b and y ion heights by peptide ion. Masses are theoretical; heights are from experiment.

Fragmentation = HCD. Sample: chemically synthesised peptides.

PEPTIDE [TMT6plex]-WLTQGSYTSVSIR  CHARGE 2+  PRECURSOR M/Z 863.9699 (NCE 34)
416.25 ... 1.00 = b1
1198.61 ... 0.75 = y11
1311.69 ... 0.70 = y12
175.12 ... 0.58 = y1
529.33 ... 0.53 = b2
969.50 ... 0.38 = y9
630.38 ... 0.35 = b3
1097.56 ... 0.29 = y10
758.44 ... 0.27 = b4
902.49 ... 0.23 = b6
815.46 ... 0.15 = b5
1552.82 ... 0.13 = b12
912.48 ... 0.12 = y8
1065.56 ... 0.11 = b7
1166.60 ... 0.10 = b8
375.24 ... 0.09 = y3
662.38 ... 0.09 = y6
825.45 ... 0.09 = y7
288.20 ... 0.08 = y2
561.34 ... 0.07 = y5
1253.64 ... 0.07 = b9
474.30 ... 0.06 = y4

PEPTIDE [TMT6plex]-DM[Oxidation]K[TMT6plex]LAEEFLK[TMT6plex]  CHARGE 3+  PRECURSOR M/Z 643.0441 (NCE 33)
376.28 ... 1.00 = y1
646.35 ... 0.96 = b7++
636.43 ... 0.91 = y3
345.20 ... 0.81 = b1
581.83 ... 0.75 = b6++
517.31 ... 0.73 = b5++
489.36 ... 0.65 = y2
481.79 ... 0.59 = b4++
765.47 ... 0.49 = y4
719.89 ... 0.48 = b8++
894.51 ... 0.29 = y5
776.43 ... 0.28 = b9++
791.97 ... 0.28 = y9++
718.45 ... 0.27 = y8++
425.25 ... 0.25 = b3++
965.55 ... 0.24 = y6
849.49 ... 0.20 = b3
1078.63 ... 0.08 = y7
492.23 ... 0.04 = b2

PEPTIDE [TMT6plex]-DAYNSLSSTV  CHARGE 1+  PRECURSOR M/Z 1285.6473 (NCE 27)
893.46 ... 1.00 = b6
980.49 ... 0.75 = b7
780.37 ... 0.61 = b5
693.34 ... 0.56 = b4
1168.57 ... 0.48 = b9
579.30 ... 0.46 = b3
1067.52 ... 0.46 = b8
345.20 ... 0.29 = b1
416.23 ... 0.27 = b2
707.36 ... 0.02 = y7
941.46 ... 0.02 = y9
870.42 ... 0.01 = y8

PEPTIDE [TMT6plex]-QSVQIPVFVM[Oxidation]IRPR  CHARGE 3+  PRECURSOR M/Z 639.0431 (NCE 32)
672.39 ... 1.00 = b4
785.47 ... 0.84 = b5
544.33 ... 0.36 = b3
565.83 ... 0.26 = y9++
272.17 ... 0.17 = y2
358.23 ... 0.15 = b1
175.12 ... 0.14 = y1
779.45 ... 0.14 = y13++
1130.65 ... 0.14 = y9
787.46 ... 0.12 = y6
981.59 ... 0.12 = b7
120.08 ... 0.11 = immonium F
445.26 ... 0.11 = b2
822.48 ... 0.08 = b12++
934.53 ... 0.08 = y7
541.36 ... 0.07 = y4
688.39 ... 0.07 = y5
871.01 ... 0.06 = b13++
271.18 ... 0.05 = y4++
394.23 ... 0.05 = y6++
467.77 ... 0.05 = y7++
1128.66 ... 0.05 = b8
428.27 ... 0.04 = y3
622.37 ... 0.04 = y10++
686.40 ... 0.04 = y11++
735.93 ... 0.04 = y12++
1033.60 ... 0.04 = y8
214.64 ... 0.02 = y3++
344.70 ... 0.02 = y5++
882.52 ... 0.02 = b6

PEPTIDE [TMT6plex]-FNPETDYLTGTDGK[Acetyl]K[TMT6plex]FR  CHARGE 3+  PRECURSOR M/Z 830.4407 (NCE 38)
453.79 ... 1.00 = y5++
491.28 ... 0.75 = b2
933.45 ... 0.52 = b6
377.24 ... 0.40 = b1
906.57 ... 0.23 = y5
175.12 ... 0.22 = y1
778.94 ... 0.22 = y11++
717.38 ... 0.16 = b4
1096.51 ... 0.14 = b7
1280.72 ... 0.13 = y9
1179.67 ... 0.12 = y8
640.86 ... 0.11 = y9++
1000.02 ... 0.10 = y15++
590.34 ... 0.06 = y8++
697.40 ... 0.06 = y10++
818.42 ... 0.06 = b5
322.19 ... 0.05 = y2
1021.60 ... 0.05 = y6
511.30 ... 0.04 = y6++
886.97 ... 0.04 = y13++
1158.10 ... 0.04 = b16++
1209.60 ... 0.04 = b8
1393.80 ... 0.04 = y10
561.83 ... 0.03 = y7++
588.33 ... 0.03 = b3
679.45 ... 0.03 = y3
836.45 ... 0.03 = y12++
1057.04 ... 0.03 = y16++
1122.65 ... 0.03 = y7
1583.74 ... 0.03 = b12
340.23 ... 0.01 = y3++
425.28 ... 0.01 = y4++